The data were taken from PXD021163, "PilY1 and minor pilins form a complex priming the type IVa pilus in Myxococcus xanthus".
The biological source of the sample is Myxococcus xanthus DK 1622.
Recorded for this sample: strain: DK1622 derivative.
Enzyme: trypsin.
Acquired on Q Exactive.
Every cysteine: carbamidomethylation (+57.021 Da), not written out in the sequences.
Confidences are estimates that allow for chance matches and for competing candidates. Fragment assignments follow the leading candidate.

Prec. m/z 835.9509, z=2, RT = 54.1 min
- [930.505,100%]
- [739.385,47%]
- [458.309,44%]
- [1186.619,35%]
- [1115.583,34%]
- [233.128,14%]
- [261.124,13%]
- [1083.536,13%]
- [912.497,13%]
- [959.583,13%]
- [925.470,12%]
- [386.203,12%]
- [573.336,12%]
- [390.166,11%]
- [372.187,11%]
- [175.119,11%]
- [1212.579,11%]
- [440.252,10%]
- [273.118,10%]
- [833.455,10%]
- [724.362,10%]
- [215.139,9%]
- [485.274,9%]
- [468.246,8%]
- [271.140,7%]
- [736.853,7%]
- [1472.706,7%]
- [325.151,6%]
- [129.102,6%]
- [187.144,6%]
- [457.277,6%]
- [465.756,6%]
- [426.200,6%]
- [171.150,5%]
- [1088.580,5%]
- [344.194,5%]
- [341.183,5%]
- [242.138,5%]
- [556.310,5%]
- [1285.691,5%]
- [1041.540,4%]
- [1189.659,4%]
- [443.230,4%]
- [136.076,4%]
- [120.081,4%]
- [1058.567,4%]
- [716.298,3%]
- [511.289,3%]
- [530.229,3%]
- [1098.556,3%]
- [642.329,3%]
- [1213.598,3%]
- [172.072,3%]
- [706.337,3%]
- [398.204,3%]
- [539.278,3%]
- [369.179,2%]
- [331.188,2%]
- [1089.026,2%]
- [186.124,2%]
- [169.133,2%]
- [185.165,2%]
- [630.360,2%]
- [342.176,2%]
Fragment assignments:
175.119 y1 +R
458.309 y4 +GIL
573.336 y5 +N[Deamidated]
833.455 y7 +PY
930.505 y8 +P
465.756 y8(2+)
1058.567 y9 +Q
1115.583 y10 +G
1186.619 y11 +A
1285.691 y12 +V
215.139 b2 +LT
386.203 b4 +GN
485.274 b5 +V
556.310 b6 +A
1098.556 b11
1213.598 b12 +N[Deamidated]
1041.540 y9-17
369.179 b4-17
468.246 b5-17
539.278 b6-17
724.362 b8-17
187.144 a2
457.277 a5
172.072 internal GN
233.128 internal PY-28
261.124 internal PY
271.140 internal GNV
273.118 internal TGN
342.176 internal GNVA
372.187 internal TGNV
136.076 imm Y
Proposed sequence: LTGNVAGQPPYN[Deamidated]GILR [98%]
PTMs: deamidation on N12 | Mass error: +5.1 ppm | Share of listed intensity explained: 64% | Backbone bonds with an ion: 10 of 15 | Protein's organism: Myxococcus xanthus | Measured neutral mass: 1669.887 Da | Order not shown by the fragments: L1-T2, G3-N4, P10-Y11, G13-L15